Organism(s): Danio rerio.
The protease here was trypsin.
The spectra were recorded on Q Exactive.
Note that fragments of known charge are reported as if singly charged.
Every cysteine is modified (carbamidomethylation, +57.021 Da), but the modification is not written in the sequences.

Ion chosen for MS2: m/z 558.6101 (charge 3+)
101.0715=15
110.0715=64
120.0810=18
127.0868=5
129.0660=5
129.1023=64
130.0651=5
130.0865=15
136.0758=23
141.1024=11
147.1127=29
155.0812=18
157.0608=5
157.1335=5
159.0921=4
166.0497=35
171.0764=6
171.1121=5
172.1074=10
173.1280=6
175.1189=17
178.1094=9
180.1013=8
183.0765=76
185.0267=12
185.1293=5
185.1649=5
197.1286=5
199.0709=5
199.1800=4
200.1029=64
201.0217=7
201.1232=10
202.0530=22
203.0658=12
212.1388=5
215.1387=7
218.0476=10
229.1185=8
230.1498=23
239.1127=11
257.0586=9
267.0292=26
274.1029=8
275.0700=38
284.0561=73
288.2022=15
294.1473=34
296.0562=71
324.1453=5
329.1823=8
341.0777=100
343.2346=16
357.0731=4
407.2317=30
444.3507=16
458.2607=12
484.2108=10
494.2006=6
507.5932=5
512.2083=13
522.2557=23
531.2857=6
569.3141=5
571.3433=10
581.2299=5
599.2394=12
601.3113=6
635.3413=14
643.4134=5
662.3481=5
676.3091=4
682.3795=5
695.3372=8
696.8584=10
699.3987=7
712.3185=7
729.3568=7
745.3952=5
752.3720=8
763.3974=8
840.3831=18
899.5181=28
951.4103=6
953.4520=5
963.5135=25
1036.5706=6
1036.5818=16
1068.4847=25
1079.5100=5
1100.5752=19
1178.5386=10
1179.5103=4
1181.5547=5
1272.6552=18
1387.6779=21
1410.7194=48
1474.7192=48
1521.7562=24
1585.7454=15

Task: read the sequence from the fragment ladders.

The neutral mass of the precursor (m/z 558.6101, 3+) is 1672.808 Da.

y ions: C-terminus first, starting mass water plus a proton (19.018):
y1 147.1127: +128.0949 = K
y2 294.1473: +147.0346 = M(+15.99)
y3 407.2317: +113.0844 = L/I
y4 522.2557: +115.0240 = D
y5 635.3413: +113.0856 = L/I
y6 763.3974: +128.0561 = Q
y8 963.5135: +200.1161 = a gap that could be L/I + S, or T + V
y9 1100.5752: +137.0617 = H
y11 1272.6552: +172.0800 = a gap that could be A + T
y12 1387.6779: +115.0227 = D
y13 1474.7192: +87.0413 = S
From the last y ion to the intact peptide (MH+): 199.10 = a gap that could be A + Q

Putting the steps together: (199.10 Da)SD(172.0800 Da)H(200.1161 Da)QLDLM(ox)K. This is not a full sequence. Any L could be I.

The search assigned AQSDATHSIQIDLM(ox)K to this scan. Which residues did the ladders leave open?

AQ accounts for the 199.10 gap (calc. 199.096).
AT accounts for the 172.0800 gap (calc. 172.085).
SI accounts for the 200.1161 gap (calc. 200.116).
Its calculated mass is 1672.809 Da, and the precursor gives 1672.808.

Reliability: 99%
Matched peaks: 101.0715 = imm. Q, 110.0715 = imm. H, 129.1023 = y1-H2O+, 130.0865 = y1-NH3+, 147.1127 = y1+, 172.1074 = a2+, 183.0765 = b2-NH3+, 200.1029 = b2+, 230.1498 = y2-CH4SO+, 274.1029 = internal SDA, 294.1473 = y2+, 329.1823 = internal SIQ, 343.2346 = y3-CH4SO+, 407.2317 = y3+, 458.2607 = y4-CH4SO+, 522.2557 = y4+, 569.3141 = y10-CH4SO++, 571.3433 = y5-CH4SO+, 601.3113 = y10++, 635.3413 = y5+, 699.3987 = y6-CH4SO+, 729.3568 = y13-NH3++, 745.3952 = y6-H2O+, 763.3974 = y6+, 899.5181 = y8-CH4SO+, 963.5135 = y8+, 1036.5706 = y9-CH4SO+, 1100.5752 = y9+, 1272.6552 = y11+, 1387.6779 = y12+, 1410.7194 = y13-CH4SO+, 1474.7192 = y13+, 1585.7454 = y14-NH3+